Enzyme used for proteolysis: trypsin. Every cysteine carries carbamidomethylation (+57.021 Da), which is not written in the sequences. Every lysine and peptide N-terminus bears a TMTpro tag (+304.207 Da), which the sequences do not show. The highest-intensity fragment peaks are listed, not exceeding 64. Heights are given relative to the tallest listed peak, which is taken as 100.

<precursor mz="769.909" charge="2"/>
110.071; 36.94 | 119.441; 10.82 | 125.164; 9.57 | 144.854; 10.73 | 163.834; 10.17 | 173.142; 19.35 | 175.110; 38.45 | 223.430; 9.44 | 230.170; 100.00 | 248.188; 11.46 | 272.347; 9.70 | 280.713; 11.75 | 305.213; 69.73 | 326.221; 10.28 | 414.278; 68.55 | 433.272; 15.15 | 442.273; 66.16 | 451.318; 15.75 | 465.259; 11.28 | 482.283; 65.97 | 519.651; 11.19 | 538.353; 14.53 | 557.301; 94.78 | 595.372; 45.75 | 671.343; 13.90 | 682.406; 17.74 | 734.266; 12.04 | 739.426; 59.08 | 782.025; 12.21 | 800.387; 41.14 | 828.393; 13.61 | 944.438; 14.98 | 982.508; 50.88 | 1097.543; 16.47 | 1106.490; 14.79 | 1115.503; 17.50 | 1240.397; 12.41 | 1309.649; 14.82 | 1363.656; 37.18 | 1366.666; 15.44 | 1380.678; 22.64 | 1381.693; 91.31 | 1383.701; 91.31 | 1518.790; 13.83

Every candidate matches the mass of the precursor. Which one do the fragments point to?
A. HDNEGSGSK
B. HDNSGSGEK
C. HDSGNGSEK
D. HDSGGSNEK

It's A: HDNEGSGSK. Counting the matched b and y ions gives 12 for A, 6 for B, 5 for C and 5 for D.

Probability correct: 0.99
Marked peaks:
451.318 → y(1)
538.353 → y(2)
595.372 → y(3)
682.406 → y(4)
739.426 → y(5)
982.508 → y(7)
1097.543 → y(8)
442.273 → b(1)
557.301 → b(2)
671.343 → b(3)
800.387 → b(4)
944.438 → b(6)
414.278 → a(1)
110.071 → imm H
305.213 → tag ion